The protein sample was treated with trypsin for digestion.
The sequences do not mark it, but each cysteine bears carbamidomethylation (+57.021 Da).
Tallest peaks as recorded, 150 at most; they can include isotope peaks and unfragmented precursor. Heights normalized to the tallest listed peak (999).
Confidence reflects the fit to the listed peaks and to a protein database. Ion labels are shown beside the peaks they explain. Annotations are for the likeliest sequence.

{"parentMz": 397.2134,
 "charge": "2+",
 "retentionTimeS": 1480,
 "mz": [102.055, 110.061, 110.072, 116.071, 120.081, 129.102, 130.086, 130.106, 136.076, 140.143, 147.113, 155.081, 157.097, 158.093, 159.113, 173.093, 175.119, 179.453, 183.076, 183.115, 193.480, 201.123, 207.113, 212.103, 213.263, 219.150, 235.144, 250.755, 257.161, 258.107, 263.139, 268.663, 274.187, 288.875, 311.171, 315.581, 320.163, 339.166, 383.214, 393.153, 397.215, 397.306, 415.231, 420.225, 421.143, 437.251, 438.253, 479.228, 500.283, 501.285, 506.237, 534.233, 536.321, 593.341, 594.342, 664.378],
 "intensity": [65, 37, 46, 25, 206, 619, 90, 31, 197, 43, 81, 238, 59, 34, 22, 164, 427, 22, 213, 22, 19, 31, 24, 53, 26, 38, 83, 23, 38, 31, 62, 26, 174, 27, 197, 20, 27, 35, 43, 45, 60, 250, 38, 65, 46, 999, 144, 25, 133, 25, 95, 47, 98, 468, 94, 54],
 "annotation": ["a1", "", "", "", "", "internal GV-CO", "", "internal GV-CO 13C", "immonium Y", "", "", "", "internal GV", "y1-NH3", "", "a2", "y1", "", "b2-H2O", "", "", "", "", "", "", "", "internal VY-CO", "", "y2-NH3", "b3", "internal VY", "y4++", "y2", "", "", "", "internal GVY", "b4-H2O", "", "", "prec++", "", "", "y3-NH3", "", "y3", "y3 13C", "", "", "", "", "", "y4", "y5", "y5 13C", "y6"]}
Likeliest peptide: EAGVYVR
Est. probability: 0.99
Close rivals: nothing close
Modified residues: none | Chemical formula: C35H56N10O11 | Precursor error: -1.0 ppm | Neutral mass: 792.412 Da | Order not fixed by the main ion series: none